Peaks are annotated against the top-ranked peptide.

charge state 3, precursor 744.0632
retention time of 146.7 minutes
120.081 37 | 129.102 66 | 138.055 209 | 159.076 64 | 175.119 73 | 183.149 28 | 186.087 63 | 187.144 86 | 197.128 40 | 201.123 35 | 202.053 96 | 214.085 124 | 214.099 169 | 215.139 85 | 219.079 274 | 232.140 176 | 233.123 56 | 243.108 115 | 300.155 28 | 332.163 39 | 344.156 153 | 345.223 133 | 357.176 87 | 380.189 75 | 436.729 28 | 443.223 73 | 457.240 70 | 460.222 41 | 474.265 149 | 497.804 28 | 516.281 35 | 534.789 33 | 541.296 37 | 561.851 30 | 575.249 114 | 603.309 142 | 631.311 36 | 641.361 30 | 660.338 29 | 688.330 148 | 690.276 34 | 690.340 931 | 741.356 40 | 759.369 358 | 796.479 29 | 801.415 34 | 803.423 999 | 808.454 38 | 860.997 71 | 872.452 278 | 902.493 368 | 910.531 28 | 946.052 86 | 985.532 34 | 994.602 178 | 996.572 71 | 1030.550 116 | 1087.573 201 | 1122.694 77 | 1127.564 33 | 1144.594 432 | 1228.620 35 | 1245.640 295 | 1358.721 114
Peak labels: y1 at 175.119, y2 at 232.140, y3 at 345.223, y4 at 474.265, y5 at 603.309, y6 at 690.340, y7 at 803.423, y8 at 902.493, y9 at 1030.550, y10 at 1087.573, y11 at 1144.594, y12 at 1245.640, y13 at 1358.721, b2 at 219.079, b3 at 332.163, b4 at 460.222, b5 at 575.249, b6 at 688.330, b7 at 759.369, b8 at 872.452, b9 at 985.532, y4-NH3 at 457.240, y11-NH3 at 1127.564, y12-NH3 at 1228.620, b7-H2O at 741.356, b8-CH4SO at 808.454, a6 at 660.338, TG internal at 159.076, GQ internal at 186.087, LT-CO internal at 187.144, LT-H2O internal at 197.128, IS internal at 201.123, LT internal at 215.139, GGQ internal at 243.108, DIA internal at 300.155, TGGQ internal at 344.156, LQD internal at 357.176
Proposed peptide: AM(ox)LQDIAILTGGQVISEELGR, near certain, 99%
Modifications: oxidation on M2 | Formula: C95H164N26O33S | Residues the ladder does not order: A1-M2

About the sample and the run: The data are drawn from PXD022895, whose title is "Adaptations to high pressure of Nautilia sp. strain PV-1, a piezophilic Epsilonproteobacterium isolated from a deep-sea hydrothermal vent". The sample was prepared from Nautilia sp. PV-1. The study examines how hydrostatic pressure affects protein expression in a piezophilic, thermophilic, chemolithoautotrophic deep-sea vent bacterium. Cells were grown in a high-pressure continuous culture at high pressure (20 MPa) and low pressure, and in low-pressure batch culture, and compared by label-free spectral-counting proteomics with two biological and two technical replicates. The sample: strain: PV-1; material: cells; genome: NZ_CP026530. Protease used: trypsin. The experiment used Q Exactive HF as its mass spectrometer.